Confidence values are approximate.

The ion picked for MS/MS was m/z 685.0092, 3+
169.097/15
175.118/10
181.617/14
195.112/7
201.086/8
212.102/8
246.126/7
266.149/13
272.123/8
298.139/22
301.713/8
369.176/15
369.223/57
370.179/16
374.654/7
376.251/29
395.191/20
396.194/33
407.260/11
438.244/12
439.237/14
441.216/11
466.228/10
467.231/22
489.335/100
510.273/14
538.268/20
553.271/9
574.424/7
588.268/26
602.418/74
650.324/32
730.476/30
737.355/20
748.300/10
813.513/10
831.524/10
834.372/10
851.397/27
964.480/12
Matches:
  [TMTpro]-ALIQTC[Carbamidomethyl]LNSPDS[Phospho]PPR (0.99)
Chemical formula: C78[13C]7H143N22[15N]2O30PS
Bond coverage: 8 of 14
Protein: Serum response factor (SRF, P11831)
Residues: 213-227
Organism: Homo sapiens
Stretches of unproven order: C6-S9, P10-S12
Assignments: 175.118 is y1, 195.112 is internal-PP, 369.223 is y3, 374.654 is y6++, 376.251 is b1, 438.244 is y4-H3PO4, 489.335 is b2, 553.271 is y5-H3PO4, 574.424 is a3, 602.418 is b3, 650.324 is y6-H3PO4, 730.476 is b4, 737.355 is y7-H3PO4, 748.300 is y6, 813.513 is b5-H2O, 831.524 is b5, 851.397 is y8-H3PO4, 964.480 is y9-H3PO4

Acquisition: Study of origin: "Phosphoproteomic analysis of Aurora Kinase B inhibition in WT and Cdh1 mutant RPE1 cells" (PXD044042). The sample originates from Homo sapiens. Recorded for this sample: strain: RPE1; material: cells; tmt mix: wild type and Cdh1 mutant, barasertib and untreated. The proteins were cleaved with trypsin. Note that the data were acquired on Orbitrap Eclipse with HCD fragmentation.